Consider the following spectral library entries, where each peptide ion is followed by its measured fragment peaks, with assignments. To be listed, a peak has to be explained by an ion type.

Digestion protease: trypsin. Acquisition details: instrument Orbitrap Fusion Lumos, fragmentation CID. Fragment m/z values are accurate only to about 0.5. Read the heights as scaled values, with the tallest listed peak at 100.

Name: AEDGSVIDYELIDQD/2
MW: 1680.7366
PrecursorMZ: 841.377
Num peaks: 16
377.18 23 y3
490.10 27 y4
541.17 23 b6-H2O
559.08 22 b6
603.19 48 y5
672.28 28 b7
732.31 37 y6
895.40 23 y7
1010.43 100 y8
1011.61 31 y8 isotope
1079.48 73 b10
1080.39 39 b10 isotope
1192.49 34 b11
1305.55 87 b12
1306.65 59 b12 isotope
1309.70 24 y11
ID confidence: very strong, 99%

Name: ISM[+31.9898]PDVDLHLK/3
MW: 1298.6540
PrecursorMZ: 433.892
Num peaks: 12
201.15 8 b2
260.19 3 y2
346.09 16 b3-H2O
362.74 19 y6^2+
397.42 6 y3
468.96 34 y8^2+
550.19 28 y9^2+
576.28 8 b5
594.04 100 y10^2+
625.36 8 y5
724.31 2 y6
936.46 5 y8
ID confidence: strong, 90%

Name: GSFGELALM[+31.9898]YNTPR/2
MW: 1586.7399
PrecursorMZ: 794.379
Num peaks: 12
373.13 20 y3
650.46 14 y5
662.45 25 b7
722.60 20 y12^2+
775.32 67 b8
785.52 100 prec-H2O^2+
813.46 29 y6
926.49 41 y7
938.31 22 b9
997.41 27 y8
1110.59 16 y9
1316.61 22 b12
ID confidence: strong, 90%